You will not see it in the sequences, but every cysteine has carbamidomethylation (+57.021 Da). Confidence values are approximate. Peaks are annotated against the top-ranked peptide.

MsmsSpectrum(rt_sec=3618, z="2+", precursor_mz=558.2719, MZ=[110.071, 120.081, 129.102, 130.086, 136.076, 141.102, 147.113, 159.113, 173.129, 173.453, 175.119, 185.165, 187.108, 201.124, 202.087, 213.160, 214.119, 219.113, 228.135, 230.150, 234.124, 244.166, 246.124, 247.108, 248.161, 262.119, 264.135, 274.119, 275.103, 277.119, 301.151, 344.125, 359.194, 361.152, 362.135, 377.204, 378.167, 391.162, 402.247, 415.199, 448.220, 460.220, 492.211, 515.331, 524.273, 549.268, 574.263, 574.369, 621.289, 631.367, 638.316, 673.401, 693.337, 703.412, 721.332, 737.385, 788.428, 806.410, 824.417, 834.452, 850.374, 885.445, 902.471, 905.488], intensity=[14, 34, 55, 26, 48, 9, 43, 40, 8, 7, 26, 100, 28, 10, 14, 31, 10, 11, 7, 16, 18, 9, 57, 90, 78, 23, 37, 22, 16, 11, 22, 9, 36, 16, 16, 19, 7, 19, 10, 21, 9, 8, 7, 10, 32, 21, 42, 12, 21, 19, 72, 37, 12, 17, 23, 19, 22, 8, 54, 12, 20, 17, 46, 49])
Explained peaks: [(120.081, "F immonium"), (129.102, "y1-H2O"), (130.086, "y1-NH3"), (136.076, "Y immonium"), (147.113, "y1"), (159.113, "internal-SV-CO"), (187.108, "internal-SV"), (214.119, "internal-VN"), (230.150, "y2-H2O"), (234.124, "internal-NF-CO"), (248.161, "y2"), (262.119, "internal-NF"), (264.135, "a2"), (274.119, "b2-H2O"), (275.103, "b2-NH3"), (277.119, "internal-FE"), (301.151, "internal-SVN"), (359.194, "y3-H2O"), (361.152, "b3-H2O"), (362.135, "b3-NH3"), (377.204, "y3"), (378.167, "internal-FET"), (391.162, "internal-NFE"), (448.220, "internal-SVNF"), (460.220, "b4-H2O"), (492.211, "internal-NFET"), (524.273, "y4"), (549.268, "parent-H2O++"), (574.263, "b5-H2O"), (621.289, "y5-NH3"), (638.316, "y5"), (721.332, "b6-H2O"), (737.385, "y6"), (806.410, "y7-H2O"), (824.417, "y7"), (850.374, "b7-H2O")]
Interpretation: QYSVNFETK (confidence 0.99)
Modified residues: none; Formula: C50H74N12O17; Error: -0.2 ppm; Bond coverage: 7 of 8; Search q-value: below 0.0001; Source protein: Organic solvent tolerance protein OstA (HMPREF0397_0253, D5RAL8); Protein's organism: Fusobacterium nucleatum; Precursor neutral mass: 1114.529 Da

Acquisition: organism=Fusobacterium nucleatum subsp. nucleatum ATCC 23726. Experimental condition: strain: ATCC 23726; material: cells; genome: NZ_CP028109.1. Proteins were subjected to digestion with trypsin. How were the spectra acquired? On Orbitrap Fusion, using HCD.